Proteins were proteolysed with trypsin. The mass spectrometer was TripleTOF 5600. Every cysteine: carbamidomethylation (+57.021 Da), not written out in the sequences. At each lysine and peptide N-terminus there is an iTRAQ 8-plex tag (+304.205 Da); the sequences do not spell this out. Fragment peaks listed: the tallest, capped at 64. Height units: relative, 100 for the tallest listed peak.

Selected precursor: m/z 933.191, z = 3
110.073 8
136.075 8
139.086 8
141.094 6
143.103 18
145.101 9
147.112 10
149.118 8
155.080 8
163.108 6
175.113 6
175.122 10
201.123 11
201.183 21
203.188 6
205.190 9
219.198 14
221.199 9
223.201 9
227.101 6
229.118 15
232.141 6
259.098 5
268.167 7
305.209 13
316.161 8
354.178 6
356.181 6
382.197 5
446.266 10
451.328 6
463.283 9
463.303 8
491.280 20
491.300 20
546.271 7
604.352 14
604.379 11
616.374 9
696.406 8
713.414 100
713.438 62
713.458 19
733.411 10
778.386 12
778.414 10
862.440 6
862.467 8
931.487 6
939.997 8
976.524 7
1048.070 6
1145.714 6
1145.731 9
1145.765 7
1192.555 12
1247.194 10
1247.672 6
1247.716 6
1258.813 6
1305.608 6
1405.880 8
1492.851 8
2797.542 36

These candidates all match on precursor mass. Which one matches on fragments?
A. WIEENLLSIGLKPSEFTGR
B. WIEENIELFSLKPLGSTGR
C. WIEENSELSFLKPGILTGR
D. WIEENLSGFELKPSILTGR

Pick C, WIEENSELSFLKPGILTGR. Matched ions (b and y): 6 for A, 6 for B, 13 for C and 7 for D.

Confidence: 99%
Ion assignments: 175.122 -> y1+, 232.141 -> y2+, 268.167 -> internal-PGI, 316.161 -> y3-NH3+, 446.266 -> y4+, 463.303 -> a1+, 491.300 -> b1+, 604.379 -> b2+, 616.374 -> y6+, 696.406 -> y7-NH3+, 713.438 -> y7+, 733.411 -> b3+, 862.467 -> b4+, 1145.731 -> y8+, 1192.555 -> b7+, 1258.813 -> y9+, 1405.880 -> y10+